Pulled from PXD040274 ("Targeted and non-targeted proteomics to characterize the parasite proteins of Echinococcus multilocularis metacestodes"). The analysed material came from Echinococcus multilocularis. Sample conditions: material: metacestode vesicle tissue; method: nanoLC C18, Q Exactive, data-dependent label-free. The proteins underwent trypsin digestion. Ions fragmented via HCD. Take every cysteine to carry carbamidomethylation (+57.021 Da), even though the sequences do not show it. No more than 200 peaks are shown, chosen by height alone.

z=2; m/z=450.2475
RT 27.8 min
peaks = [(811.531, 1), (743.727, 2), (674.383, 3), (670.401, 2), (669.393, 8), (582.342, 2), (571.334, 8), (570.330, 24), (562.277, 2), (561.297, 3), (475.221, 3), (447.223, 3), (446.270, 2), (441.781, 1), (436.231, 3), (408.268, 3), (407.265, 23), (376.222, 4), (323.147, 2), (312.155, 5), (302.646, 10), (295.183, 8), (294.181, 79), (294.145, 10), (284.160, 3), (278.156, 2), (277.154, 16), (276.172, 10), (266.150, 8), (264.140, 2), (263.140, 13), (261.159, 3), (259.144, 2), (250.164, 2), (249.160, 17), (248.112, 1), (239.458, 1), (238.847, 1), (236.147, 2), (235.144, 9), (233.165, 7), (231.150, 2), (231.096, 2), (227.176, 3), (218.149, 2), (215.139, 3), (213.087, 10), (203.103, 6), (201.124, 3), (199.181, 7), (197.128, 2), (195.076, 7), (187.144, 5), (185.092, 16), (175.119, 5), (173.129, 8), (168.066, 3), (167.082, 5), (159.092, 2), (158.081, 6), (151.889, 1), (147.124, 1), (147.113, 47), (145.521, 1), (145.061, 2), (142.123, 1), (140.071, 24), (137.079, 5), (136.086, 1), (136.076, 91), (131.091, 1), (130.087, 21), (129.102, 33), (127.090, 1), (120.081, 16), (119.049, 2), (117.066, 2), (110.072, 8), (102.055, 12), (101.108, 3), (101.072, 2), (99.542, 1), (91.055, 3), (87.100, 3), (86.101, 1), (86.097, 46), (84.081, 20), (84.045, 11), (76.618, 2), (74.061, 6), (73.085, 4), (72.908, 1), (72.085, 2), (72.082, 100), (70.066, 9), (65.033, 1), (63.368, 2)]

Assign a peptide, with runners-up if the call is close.
ETVYIFK
Confidence in the match: confident

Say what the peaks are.
- 72.082: imm V
- 73.085: imm V iso1
- 74.061: imm T
- 84.045: imm E-H2O
- 84.081: imm K-NH3
- 86.097: imm L/I
- 87.100: imm L/I iso1
- 101.108: imm K
- 102.055: a1+
- 120.081: imm F
- 129.102: y1-H2O+
- 130.087: y1-NH3+
- 131.091: y1-NH3+ iso1
- 136.076: imm Y
- 137.079: imm Y iso1
- 147.113: y1+
- 173.129: internal-TV-CO
- 201.124: internal-TV
- 203.103: a2+
- 213.087: b2-H2O+
- 231.096: b2+
- 233.165: internal-IF-CO
- 235.144: internal-VY-CO
- 236.147: internal-VY-CO iso1
- 261.159: internal-IF
- 263.140: internal-VY
- 276.172: y2-H2O+
- 277.154: y2-NH3+
- 278.156: y2-NH3+ iso1
- 294.181: y2+
- 295.183: y2+ iso1
- 312.155: b3-H2O+
- 376.222: internal-VYI
- 407.265: y3+
- 408.268: y3+ iso1
- 475.221: b4-H2O+
- 570.330: y4+
- 571.334: y4+ iso1
- 669.393: y5+
- 670.401: y5+ iso1

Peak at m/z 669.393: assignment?
m/z 669.393 is assigned as y5+, that is, the last 5 residues (VYIFK), charge 1+.

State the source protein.
Adenylyl cyclase-associated protein (EmuJ_000897100, A0A068YG57), residues 329 to 335.

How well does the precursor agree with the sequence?
That is an error of +0.5 ppm, since the calculated m/z is 450.2473.

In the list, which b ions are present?
b2.